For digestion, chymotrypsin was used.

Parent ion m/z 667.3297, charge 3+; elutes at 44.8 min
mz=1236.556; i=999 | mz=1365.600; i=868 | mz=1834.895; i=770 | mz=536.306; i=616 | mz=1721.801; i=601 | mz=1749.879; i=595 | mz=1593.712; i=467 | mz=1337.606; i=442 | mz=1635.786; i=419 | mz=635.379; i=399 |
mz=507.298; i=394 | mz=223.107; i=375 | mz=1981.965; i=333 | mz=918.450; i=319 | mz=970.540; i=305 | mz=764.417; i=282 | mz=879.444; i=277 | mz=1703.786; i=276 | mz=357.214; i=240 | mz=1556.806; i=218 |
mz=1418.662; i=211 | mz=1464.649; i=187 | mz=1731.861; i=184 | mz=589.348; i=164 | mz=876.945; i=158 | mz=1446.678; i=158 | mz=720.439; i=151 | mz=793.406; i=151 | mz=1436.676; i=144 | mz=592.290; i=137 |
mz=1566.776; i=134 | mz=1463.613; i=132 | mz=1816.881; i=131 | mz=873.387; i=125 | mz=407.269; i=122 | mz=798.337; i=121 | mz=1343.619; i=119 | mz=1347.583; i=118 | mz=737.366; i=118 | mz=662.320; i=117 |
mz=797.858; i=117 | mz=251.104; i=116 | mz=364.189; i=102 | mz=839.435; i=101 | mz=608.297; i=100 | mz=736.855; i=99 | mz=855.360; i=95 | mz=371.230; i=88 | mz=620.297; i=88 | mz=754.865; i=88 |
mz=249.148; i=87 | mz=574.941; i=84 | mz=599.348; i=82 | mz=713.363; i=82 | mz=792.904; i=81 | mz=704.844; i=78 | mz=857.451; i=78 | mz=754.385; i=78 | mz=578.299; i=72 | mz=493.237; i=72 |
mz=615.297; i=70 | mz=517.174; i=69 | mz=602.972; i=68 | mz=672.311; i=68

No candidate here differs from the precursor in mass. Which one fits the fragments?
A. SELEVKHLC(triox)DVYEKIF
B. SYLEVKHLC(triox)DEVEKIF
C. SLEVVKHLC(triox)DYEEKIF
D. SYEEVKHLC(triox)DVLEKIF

B
Compare the matched b and y ions: 6 for A, 20 for B, 6 for C and 8 for D.

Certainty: 90%
Fragment annotation:
  1236.556 b10
  1365.600 b11
  1834.895 b15
  536.306 y4
  1721.801 b14
  1749.879 y14
  1593.712 b13
  1337.606 a11
  635.379 y5
  223.107 a2
  970.540 b8
  764.417 y6
  879.444 y7
  1703.786 b14-H2O
  357.214 internal EVK
  1464.649 b12
  1731.861 y14-H2O
  1446.678 b12-H2O
  1436.676 a12
  592.290 b5
  1816.881 b15-H2O
  407.269 y3
  1347.583 b11-H2O
  251.104 b2
  364.189 b3
  839.435 b7-H2O
  371.230 internal EKI
  704.844 y11²⁺
  857.451 b7
  754.385 y12²⁺
  493.237 b4
  517.174 internal HLC(triox)D